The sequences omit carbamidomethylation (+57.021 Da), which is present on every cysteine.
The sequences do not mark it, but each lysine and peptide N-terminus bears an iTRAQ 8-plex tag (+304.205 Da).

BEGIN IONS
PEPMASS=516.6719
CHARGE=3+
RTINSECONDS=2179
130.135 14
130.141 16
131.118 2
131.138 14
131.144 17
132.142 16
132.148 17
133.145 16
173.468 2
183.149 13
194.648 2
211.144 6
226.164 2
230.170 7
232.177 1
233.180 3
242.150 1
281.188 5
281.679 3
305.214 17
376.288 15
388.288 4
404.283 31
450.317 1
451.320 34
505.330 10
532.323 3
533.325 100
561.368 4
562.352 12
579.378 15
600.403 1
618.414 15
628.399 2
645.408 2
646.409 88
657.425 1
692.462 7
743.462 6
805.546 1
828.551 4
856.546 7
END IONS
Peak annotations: 451.320 -> y1, 226.164 -> y1 2+, 579.378 -> y2, 692.462 -> y3, 805.546 -> y4, 404.283 -> b1, 533.325 -> b2, 646.409 -> b3, 743.462 -> b4, 856.546 -> b5, 561.368 -> y2-H2O, 562.352 -> y2-NH3, 281.679 -> y2-NH3 2+, 628.399 -> b3-H2O, 376.288 -> a1, 505.330 -> a2, 618.414 -> a3, 828.551 -> a5, 183.149 -> internal LP-CO, 211.144 -> internal LP, 242.150 -> internal LQ, 305.214 -> tag ion
Interpretation: VELPLLQK
Confidence: almost certain, 99%
Alternative assignments: none in contention
Elemental formula: C58[13C]14H126N16[15N]2O18; Calculated mass: 1546.9908 Da; Bonds covered: 7 of 7; From protein: Eukaryotic translation initiation factor 3 subunit A (RPG1, P38249); Position in protein: 733-740; Protein's organism: Saccharomyces cerevisiae; Order not shown by the fragments: none

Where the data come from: The sample is from Saccharomyces cerevisiae. Enzymatic digestion was performed using trypsin. The technique used to fragment the peptides was HCD.